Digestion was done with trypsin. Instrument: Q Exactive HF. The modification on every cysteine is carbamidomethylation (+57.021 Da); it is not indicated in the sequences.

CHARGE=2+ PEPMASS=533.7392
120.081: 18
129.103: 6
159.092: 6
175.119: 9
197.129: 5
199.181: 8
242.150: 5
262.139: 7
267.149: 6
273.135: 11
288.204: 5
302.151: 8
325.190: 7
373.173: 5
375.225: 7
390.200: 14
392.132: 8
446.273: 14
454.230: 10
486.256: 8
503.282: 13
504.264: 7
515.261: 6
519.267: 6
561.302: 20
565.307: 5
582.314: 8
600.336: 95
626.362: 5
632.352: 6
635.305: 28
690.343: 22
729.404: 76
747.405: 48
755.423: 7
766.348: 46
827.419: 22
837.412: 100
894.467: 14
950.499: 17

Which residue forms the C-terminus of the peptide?
The residue is lysine (K).

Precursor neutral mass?
1065.464 Da, obtained as 2 × (m/z − 1.00728).

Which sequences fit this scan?
1. NWMMEIDK (firm)

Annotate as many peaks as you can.
262.139 is y2 | 375.225 is y3 | 504.264 is y4 | 635.305 is y5 | 766.348 is y6 | 129.103 is y1-H2O | 486.256 is y4-H2O | 273.135 is a2 | 159.092 is imm(W)
Probably co-isolated: LLFEDSIAR (2+), giving 175.119 is y1 | 446.273 is y4 | 503.282 is b4 | 561.302 is y5 | 690.343 is y6 | 837.412 is y7 | 950.499 is y8